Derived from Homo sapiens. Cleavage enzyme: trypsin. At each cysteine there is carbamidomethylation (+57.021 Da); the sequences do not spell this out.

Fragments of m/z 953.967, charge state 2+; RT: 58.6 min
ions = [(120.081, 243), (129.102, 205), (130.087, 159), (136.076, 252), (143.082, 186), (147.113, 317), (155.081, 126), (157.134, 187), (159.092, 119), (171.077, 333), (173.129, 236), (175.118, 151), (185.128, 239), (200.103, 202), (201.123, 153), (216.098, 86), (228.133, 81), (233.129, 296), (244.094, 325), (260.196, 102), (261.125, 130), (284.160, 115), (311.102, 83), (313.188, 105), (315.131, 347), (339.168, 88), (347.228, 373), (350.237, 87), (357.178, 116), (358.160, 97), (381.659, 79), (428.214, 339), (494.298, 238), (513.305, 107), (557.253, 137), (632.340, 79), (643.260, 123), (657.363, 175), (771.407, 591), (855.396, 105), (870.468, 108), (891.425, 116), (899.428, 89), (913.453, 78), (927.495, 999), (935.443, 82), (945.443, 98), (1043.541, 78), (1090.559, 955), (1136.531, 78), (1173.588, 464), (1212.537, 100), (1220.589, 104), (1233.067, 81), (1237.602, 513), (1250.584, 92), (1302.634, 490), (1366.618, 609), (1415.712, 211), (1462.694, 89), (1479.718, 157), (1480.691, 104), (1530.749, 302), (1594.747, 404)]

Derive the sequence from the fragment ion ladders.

The precursor is at m/z 953.967, its charge is 2+, and its neutral mass is 1905.919 Da.

In the y series, reading runs from the C-terminus and begins at water plus a proton (19.018):
y1 147.113: +128.095 = K
y2 260.196: +113.083 = L/I
y3 347.228: +87.032 = S
y4 494.298: +147.070 = F
y5 657.363: +163.065 = Y
y6 771.407: +114.044 = N
y7 870.468: +99.061 = V
y8 927.495: +57.027 = G
y9 1090.559: +163.064 = Y
y10 1237.602: +147.043 = M(+15.99)
y12 1479.718: +242.116 = a gap consistent with E + L/I, or N + Q
y13 1594.747: +115.029 = D
Intact peptide (MH+) less the final y ion: 312.18 = unidentified residues

Reading the b ions from the N-terminus, with a proton (1.007) as the start:
b2 185.128: +184.121 = a gap consistent with A + L/I
b3 313.188: +128.060 = Q
b4 428.214: +115.026 = D
b ion 1136.531: +708.317 = unidentified residues
b ion 1250.584: +114.053 = N

These singly charged ions give only part of the sequence: [gap 184.121]QD[gap 242.116]M(ox)YGVNYFSLK. Leu and Ile weigh the same, so both are written L.

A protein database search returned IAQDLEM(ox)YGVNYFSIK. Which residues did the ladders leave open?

Gap 184.121 -> IA (184.121)
Gap 242.116 -> LE (242.127)
The peptide's calculated mass is 1905.918 Da.

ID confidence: firm
Peaks accounted for: 120.081 = immonium F | 129.102 = y1-H2O | 130.087 = y1-NH3 | 136.076 = immonium Y | 147.113 = y1 | 157.134 = a2 | 173.129 = internal-SI-CO | 185.128 = b2 | 200.103 = internal-AQ | 201.123 = internal-SI | 216.098 = internal-QD-CO | 244.094 = internal-QD | 260.196 = y2 | 313.188 = b3 | 315.131 = internal-AQD | 347.228 = y3 | 357.178 = internal-QDL | 358.160 = internal-DLE | 428.214 = b4 | 494.298 = y4 | 657.363 = y5 | 771.407 = y6 | 870.468 = y7 | 927.495 = y8 | 945.443 = p-NH3(2+) | 1090.559 = y9 | 1136.531 = b10 | 1173.588 = y10-CH4SO | 1237.602 = y10 | 1250.584 = b11 | 1302.634 = y11-CH4SO | 1366.618 = y11 | 1415.712 = y12-CH4SO | 1462.694 = y12-NH3 | 1479.718 = y12 | 1530.749 = y13-CH4SO | 1594.747 = y13